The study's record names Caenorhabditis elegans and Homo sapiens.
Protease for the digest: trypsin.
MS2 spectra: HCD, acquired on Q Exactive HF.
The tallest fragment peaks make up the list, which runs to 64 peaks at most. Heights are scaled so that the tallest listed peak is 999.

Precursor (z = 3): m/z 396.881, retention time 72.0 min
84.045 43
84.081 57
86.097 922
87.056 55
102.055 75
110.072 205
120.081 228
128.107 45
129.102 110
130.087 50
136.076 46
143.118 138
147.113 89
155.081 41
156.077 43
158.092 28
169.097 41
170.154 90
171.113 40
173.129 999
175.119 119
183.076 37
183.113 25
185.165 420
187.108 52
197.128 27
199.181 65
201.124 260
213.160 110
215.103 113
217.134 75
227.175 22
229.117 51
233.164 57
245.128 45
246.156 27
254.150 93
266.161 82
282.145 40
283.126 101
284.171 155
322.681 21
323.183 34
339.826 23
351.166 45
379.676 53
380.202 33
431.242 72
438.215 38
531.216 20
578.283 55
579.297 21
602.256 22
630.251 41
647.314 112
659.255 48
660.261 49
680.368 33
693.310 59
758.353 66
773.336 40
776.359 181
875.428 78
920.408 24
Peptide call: SLIVESEFHK
Confidence in the match: 99%
Mods: none
Formula: C54H85N13O17
Theoretical neutral mass: 1187.6186 Da
Protein: DIOX_N domain-containing protein (lin-40, O61907)
Residues: 826-835
Fragment matches: 173.129 a2 | 86.097 Imm-L/I | 185.165 internal IV-CO | 201.124 b2 | 120.081 Imm-F | 110.072 Imm-H | 776.359 y6 | 284.171 y2 | 647.314 y5 | 213.160 internal IV | 129.102 y1-H2O | 147.113 y1 | 266.161 y2-H2O | 875.428 y7 | 102.055 Imm-E | 431.242 y3 | 758.353 y6-H2O | 199.181 internal LI-CO | 84.081 Imm-K-NH3 | 379.676 y6-H2O++ | 229.117 internal VE | 130.087 y1-NH3 | 84.045 Imm-E-H2O | 438.215 y7++ | 183.113 b2-H2O | 227.175 internal LI